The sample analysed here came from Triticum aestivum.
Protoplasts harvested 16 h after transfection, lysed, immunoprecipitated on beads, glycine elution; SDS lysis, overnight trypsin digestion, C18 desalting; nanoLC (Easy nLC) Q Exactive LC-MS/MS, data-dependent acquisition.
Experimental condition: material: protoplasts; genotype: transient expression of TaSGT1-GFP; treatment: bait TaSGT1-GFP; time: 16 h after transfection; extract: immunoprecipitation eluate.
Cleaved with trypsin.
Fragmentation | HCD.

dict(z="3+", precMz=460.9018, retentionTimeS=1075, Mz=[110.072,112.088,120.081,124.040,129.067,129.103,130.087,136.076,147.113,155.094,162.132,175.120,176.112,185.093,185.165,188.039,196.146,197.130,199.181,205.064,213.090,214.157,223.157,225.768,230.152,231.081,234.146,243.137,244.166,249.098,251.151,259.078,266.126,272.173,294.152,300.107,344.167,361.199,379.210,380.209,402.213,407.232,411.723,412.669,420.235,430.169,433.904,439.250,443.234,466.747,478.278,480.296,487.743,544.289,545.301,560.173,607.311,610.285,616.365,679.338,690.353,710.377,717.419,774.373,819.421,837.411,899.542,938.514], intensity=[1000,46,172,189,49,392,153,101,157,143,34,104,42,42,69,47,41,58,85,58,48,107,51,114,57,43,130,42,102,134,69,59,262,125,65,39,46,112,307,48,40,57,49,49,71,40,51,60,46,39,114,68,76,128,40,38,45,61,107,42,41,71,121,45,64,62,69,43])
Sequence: HQIVETEHLM[Oxidation]K
Probability: 0.99
PTMs: oxidation on M10; Precursor error: -2.3 ppm; Matched intensity: 51%; Measured neutral mass: 1379.684 Da; Residues the ladder does not order: H1-Q2, T6-E7
Assigned peaks:
110.072,H immonium
129.103,y1-H2O
130.087,y1-NH3
147.113,y1
223.157,internal HL-CO
230.152,y2-CH4SO
249.098,b2-NH3
251.151,internal HL
266.126,b2
294.152,y2
361.199,b3-H2O
379.210,b3
407.232,y3
478.278,b4
480.296,y4-CH4SO
487.743,b8²⁺
544.289,y4
607.311,b5
690.353,b6-H2O
774.373,y6
837.411,b7